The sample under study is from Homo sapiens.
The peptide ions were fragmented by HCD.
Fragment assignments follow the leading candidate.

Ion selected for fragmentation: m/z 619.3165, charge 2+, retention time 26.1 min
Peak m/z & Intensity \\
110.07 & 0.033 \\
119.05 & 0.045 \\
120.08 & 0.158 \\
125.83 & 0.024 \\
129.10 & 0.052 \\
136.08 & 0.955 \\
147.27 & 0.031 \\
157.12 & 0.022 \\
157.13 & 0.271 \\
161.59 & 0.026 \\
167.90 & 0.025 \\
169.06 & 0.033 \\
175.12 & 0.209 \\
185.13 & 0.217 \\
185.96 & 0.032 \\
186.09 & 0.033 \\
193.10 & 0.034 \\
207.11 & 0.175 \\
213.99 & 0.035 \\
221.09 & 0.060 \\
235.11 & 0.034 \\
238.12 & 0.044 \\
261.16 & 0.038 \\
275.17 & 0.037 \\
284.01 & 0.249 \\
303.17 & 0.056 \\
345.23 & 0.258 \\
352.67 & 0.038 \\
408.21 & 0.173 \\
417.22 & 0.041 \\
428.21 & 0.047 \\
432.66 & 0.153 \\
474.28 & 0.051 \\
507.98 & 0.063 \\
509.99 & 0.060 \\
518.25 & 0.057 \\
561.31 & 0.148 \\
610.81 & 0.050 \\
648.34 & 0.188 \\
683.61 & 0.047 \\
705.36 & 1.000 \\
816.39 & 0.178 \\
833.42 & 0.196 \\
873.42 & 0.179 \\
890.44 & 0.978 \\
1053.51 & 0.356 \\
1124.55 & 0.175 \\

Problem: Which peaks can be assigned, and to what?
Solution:
175.12  y1 +R
345.23  y3 +GL
474.28  y4 +E
561.31  y5 +S
648.34  y6 +S
705.36  y7 +G
833.42  y8 +Q
417.22  y8^2
890.44  y9 +G
1053.51  y10 +Y
1124.55  y11 +A
185.13  b2 +IA
816.39  y8-17
408.21  y8-18^2
873.42  y9-17
518.25  y10-18^2
157.13  a2
610.81  p-17^2
186.09  GQ internal
193.10  YG-28 internal
207.11  AY-28 internal
221.09  YG internal
235.11  AY internal
136.08  Imm-Y

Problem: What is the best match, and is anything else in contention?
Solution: IAYGQGSSEGLR
Certainty: confident

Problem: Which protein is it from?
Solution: 3-hydroxyanthranilate 3,4-dioxygenase (HAAO, P46952), residues 212 to 223.

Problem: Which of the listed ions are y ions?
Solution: y1, y3, y4, y5, y6, y7, y8, y9, y10 and y11.

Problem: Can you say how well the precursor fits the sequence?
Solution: Calculation gives m/z 619.3122, hence an error of +6.9 ppm.